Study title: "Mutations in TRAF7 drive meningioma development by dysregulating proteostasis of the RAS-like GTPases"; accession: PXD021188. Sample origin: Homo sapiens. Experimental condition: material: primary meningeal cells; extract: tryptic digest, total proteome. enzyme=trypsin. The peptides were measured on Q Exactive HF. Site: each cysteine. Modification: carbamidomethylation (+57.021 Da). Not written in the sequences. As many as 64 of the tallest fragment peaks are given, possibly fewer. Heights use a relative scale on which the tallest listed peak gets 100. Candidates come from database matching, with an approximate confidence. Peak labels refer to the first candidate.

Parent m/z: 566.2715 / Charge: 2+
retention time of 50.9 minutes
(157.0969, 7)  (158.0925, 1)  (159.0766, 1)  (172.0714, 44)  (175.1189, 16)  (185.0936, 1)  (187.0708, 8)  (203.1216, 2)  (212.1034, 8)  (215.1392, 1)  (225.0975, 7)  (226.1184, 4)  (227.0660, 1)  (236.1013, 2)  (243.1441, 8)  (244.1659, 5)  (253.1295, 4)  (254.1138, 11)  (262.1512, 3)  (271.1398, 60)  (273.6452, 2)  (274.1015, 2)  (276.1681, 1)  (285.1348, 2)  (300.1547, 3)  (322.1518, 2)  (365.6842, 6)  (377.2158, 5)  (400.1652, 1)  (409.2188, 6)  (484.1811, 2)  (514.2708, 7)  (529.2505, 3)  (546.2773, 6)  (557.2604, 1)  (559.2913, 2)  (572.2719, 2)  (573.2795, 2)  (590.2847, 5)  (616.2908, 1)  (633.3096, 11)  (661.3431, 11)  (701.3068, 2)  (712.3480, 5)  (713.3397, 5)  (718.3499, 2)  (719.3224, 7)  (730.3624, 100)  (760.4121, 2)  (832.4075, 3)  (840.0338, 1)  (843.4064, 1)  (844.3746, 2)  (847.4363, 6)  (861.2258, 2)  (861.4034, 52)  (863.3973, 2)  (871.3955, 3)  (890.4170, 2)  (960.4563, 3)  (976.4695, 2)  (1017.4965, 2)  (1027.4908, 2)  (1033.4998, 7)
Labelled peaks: 175.1189 -> y(1) +R; 262.1512 -> y(2) +S; 409.2188 -> y(3) +F; 546.2773 -> y(4) +H; 633.3096 -> y(5) +S; 730.3624 -> y(6) +P; 365.6842 -> y(6) 2+; 861.4034 -> y(7) +M; 1017.4965 -> y(9) +GV; 172.0714 -> b(2) +NG; 271.1398 -> b(3) +V; 158.0925 -> y(1)-NH3; 529.2505 -> y(4)-NH3; 712.3480 -> y(6)-H2O; 713.3397 -> y(6)-NH3; 844.3746 -> y(7)-NH3; 253.1295 -> b(3)-H2O; 254.1138 -> b(3)-NH3; 243.1441 -> a(3); 557.2604 -> precursor-H2O 2+; 157.0969 -> int GV; 185.0936 -> int PS; 225.0975 -> int SH; 285.1348 -> int HF; 322.1518 -> int PSH
Peptide: NGVMPSHFSR, 99%
Precursor mass error: -0.6 ppm
Explained intensity: 75%
Bonds covered: 9 of 9
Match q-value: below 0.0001
Organism: Homo sapiens